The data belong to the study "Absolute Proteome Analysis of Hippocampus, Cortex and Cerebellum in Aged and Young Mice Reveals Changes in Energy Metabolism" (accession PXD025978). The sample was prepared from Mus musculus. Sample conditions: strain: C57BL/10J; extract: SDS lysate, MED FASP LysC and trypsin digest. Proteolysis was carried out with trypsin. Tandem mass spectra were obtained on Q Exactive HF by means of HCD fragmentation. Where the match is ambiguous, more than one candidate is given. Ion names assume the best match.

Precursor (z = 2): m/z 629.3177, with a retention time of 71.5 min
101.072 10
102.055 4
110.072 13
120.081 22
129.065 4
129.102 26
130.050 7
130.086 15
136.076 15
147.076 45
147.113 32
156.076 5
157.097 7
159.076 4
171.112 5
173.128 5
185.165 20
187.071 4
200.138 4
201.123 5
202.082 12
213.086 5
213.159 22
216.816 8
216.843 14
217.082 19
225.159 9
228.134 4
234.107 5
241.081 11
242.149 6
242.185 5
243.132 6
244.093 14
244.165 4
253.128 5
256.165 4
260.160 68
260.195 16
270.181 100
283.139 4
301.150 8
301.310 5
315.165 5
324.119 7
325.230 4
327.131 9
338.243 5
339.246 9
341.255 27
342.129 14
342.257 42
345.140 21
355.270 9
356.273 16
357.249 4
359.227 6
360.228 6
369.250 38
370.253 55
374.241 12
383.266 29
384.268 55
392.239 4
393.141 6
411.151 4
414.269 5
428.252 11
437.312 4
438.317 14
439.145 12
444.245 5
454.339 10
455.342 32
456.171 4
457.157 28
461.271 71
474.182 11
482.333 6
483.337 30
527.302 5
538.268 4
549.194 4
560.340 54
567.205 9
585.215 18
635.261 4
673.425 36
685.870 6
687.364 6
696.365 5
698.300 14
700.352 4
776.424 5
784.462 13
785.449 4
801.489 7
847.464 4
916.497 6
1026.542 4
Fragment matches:
147.113  y_1 +K
260.195  y_2 +L
374.241  y_3 +N
461.271  y_4 +S
560.340  y_5 +V
673.425  y_6 +L
801.489  y_7 +Q
241.081  b_2 +[Gln->pyro-Glu]-QE
342.129  b_3 +T
457.157  b_4 +D
585.215  b_5 +Q
698.300  b_6 +L
129.102  y_1-H2O
130.086  y_1-NH3
242.185  y_2-H2O
444.245  y_4-NH3
784.462  y_7-NH3
392.239  y_7-H2O²⁺
324.119  b_3-H2O
439.145  b_4-H2O
567.205  b_5-H2O
213.086  a_2
283.139  VSN-H2O internal
301.150  VSN internal
315.165  SNL internal
327.131  TDQ-H2O internal
345.140  TDQ internal
428.252  QLVS internal
474.182  ETDQ internal
101.072  immonium Q
102.055  immonium E
Call: [Gln->pyro-Glu]-QETDQLVSNLK [99%]
Modifications: cyclisation to pyroglutamate on the N-terminus
Calculated mass: 1256.6248 Da
Precursor error: -3.2 ppm
Bond coverage: 9 of 10
From protein: Unconventional myosin-Va (Myo5a, Q99104)
Residues: 1018-1028
Species: Mus musculus
Precursor neutral mass: 1256.621 Da
Order taken from the database: Q1-E2